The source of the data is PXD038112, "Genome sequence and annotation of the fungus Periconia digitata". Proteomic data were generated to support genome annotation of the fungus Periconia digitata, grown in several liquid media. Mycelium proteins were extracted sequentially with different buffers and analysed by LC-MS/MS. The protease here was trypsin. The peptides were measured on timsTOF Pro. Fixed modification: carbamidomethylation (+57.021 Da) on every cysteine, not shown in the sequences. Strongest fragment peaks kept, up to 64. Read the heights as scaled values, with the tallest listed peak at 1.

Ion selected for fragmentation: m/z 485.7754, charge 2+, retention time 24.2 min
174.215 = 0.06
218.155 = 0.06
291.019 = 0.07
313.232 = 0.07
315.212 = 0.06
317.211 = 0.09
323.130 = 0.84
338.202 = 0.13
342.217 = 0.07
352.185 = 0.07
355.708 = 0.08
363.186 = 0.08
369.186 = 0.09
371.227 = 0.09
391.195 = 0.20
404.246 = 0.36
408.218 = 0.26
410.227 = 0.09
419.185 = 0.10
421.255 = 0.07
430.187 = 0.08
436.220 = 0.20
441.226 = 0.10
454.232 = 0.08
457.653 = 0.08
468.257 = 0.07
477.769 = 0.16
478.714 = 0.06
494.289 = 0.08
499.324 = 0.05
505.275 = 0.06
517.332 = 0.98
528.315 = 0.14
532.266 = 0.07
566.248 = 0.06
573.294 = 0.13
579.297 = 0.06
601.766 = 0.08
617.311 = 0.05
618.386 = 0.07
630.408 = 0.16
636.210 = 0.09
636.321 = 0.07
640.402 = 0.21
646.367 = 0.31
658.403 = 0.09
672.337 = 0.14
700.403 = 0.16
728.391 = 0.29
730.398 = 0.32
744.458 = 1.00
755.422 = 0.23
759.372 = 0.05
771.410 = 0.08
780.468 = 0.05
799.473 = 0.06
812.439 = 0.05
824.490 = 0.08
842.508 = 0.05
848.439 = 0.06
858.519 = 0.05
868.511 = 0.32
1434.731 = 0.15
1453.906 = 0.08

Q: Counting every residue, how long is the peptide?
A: Its length is 9 residues.

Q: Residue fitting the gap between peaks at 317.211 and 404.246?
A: A residue mass of 87.032, that of serine (S), matches the observed gap of 87.035.

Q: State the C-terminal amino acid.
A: Lysine, i.e. K.

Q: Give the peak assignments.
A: {"744.458": "y7", "517.332": "y5", "323.130": "b3-H2O", "404.246": "y4", "436.220": "b4-H2O", "630.408": "y6", "317.211": "y3", "371.227": "internal LSVA", "824.490": "y8-NH3", "454.232": "b4", "421.255": "y8++", "636.321": "b6-H2O", "499.324": "y5-H2O"}

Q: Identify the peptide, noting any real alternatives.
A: EPNLLSVAK
How sure: 0.99
Other possibilities: nothing close

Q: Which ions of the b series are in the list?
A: b4.

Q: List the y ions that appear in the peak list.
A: y3, y4, y5, y6, y7 and y8.

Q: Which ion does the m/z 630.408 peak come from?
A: You are looking at y6 at m/z 630.408, which corresponds to the last 6 residues (LLSVAK), charge 1+.